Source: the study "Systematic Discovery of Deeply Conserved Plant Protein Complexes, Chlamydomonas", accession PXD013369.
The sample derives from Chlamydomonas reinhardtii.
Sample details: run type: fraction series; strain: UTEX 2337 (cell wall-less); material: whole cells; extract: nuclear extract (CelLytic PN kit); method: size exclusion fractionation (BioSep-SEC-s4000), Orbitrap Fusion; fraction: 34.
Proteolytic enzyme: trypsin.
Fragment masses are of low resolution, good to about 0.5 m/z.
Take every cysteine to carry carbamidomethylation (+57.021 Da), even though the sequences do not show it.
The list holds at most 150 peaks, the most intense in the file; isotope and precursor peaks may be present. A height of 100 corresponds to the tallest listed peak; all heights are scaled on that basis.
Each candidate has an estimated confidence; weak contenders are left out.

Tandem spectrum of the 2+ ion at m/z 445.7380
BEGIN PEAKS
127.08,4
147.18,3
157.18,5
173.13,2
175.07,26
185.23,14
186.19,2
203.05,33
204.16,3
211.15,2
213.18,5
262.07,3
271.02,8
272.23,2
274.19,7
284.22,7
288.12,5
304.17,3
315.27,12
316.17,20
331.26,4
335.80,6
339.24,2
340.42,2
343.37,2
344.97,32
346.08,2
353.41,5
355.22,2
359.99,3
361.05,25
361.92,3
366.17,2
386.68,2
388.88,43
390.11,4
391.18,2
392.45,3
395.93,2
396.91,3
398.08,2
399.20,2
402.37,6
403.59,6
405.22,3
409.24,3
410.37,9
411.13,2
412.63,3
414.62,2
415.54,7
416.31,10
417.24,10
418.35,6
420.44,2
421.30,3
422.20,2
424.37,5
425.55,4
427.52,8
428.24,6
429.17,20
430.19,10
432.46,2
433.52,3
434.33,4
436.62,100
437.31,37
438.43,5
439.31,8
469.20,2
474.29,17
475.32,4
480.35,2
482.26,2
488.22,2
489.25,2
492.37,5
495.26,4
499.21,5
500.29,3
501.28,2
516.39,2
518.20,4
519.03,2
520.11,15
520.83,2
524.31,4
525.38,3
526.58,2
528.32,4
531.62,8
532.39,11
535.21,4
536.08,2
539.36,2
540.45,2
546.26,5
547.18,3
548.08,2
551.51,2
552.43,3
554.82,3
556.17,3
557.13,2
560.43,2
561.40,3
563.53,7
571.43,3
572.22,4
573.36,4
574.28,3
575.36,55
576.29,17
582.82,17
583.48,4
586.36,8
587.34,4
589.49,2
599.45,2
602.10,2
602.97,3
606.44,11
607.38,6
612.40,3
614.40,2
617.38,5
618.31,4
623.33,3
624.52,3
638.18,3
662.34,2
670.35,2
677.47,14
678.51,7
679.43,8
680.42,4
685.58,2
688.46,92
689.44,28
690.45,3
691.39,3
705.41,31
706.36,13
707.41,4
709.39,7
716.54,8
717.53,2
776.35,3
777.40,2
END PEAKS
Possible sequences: {"AMLTEAVR": "very high, 99%"}
Theoretical neutral mass: 889.4691 Da
Precursor mass error: -8.6 ppm
Share of listed intensity explained: 40%
Bonds covered: 6 of 7
From protein: HTH La-type RNA-binding domain-containing protein (CHLRE_10g441200v5, A0A2K3DAI3)
Protein positions: 417-424
Species: Chlamydomonas reinhardtii
Neutral mass: 889.461 Da
Peak assignments:
175.07,a2 or y1
203.05,b2
274.19,y2
316.17,b3
344.97,y6 2+
399.20,b4-H2O
410.37,y7 2+
417.24,b4
436.62,precursor-H2O 2+
474.29,y4
475.32,y4 iso1
546.26,b5
575.36,y5
576.29,y5 iso1
617.38,b6
688.46,y6
689.44,y6 iso1